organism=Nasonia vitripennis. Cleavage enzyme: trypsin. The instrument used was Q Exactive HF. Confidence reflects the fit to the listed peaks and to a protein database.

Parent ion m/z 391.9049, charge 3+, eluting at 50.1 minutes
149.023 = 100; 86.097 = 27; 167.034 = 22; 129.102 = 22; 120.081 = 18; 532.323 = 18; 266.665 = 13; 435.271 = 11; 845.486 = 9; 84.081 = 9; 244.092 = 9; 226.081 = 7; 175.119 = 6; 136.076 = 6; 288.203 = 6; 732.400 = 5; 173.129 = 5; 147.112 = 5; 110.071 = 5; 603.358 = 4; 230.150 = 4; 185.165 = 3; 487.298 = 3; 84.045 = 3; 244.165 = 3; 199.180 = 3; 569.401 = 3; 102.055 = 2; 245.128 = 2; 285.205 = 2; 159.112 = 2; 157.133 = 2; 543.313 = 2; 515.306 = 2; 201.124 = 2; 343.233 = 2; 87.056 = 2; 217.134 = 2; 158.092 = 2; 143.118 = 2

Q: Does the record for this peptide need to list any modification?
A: No, none.

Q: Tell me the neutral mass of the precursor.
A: Result 1172.693 Da; calc: (m/z − 1.00728) × 3.

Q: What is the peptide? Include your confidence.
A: VTKLEAPFLR
Assignment confidence: 0.99
Not ruled out: none in contention

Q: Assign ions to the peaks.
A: y1 = 175.119; y2 = 288.203; y3 = 435.271; y4 = 532.323; y4++ = 266.665; y5 = 603.358; y6 = 732.400; y7 = 845.486; y8++ = 487.298; b2 = 201.124; y1-NH3 = 158.092; a2 = 173.129; internal TKL = 343.233; Imm-E-H2O = 84.045; Imm-K-NH3 = 84.081; Imm-L/I = 86.097; Imm-E = 102.055; Imm-F = 120.081

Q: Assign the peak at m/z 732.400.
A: The ion y6 gives the peak at m/z 732.400; it corresponds to the last 6 residues (EAPFLR), charge 1+.

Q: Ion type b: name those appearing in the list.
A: b2.